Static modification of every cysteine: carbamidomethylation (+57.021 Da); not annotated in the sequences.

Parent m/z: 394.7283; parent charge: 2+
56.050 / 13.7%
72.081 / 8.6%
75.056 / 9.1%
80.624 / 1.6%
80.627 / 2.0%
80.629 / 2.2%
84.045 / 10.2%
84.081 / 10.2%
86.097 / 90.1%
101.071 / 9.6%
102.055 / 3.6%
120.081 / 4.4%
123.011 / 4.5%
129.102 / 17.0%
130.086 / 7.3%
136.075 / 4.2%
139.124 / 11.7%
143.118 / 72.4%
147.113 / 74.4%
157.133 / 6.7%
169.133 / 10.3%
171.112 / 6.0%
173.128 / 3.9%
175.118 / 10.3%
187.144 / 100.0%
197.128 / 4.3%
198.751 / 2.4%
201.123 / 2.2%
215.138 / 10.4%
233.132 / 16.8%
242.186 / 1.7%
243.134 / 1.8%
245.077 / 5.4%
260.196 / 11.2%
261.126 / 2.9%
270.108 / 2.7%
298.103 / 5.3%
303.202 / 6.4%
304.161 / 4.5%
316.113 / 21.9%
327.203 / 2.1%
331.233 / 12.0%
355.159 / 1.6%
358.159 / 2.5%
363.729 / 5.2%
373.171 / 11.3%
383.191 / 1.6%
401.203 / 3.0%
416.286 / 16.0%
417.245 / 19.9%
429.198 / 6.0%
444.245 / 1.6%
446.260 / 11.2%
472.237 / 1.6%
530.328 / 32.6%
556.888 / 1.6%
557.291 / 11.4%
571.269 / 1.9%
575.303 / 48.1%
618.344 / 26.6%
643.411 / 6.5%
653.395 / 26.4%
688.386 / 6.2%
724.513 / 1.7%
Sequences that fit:
- GISDLGVK - confident
PTMs: none
Chemical formula: C34H61N9O12
Calculated mass: 787.4440 Da
Share of listed intensity explained: 41%
Cleavages seen: 4 of 7
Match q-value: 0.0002
Organism: Schistosoma mansoni
Measured neutral mass: 787.442 Da
Fragment matches: 147.11 -> y1, 303.20 -> y3, 416.29 -> y4, 618.34 -> y6, 171.11 -> b2, 373.17 -> b4, 129.10 -> y1-18, 130.09 -> y1-17, 355.16 -> b4-18, 143.12 -> a2, 72.08 -> imm(V), 84.08 -> imm(K-17), 86.10 -> imm(L/I)
Probably mixed in: TLEDALK [z=2] - 215.14 -> b2, 260.20 -> y2, 331.23 -> y3, 446.26 -> y4, 575.30 -> y5, 688.39 -> y6

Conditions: The sample was prepared from Schistosoma mansoni. Cleavage enzyme: trypsin. The measurements were made on Q Exactive HF.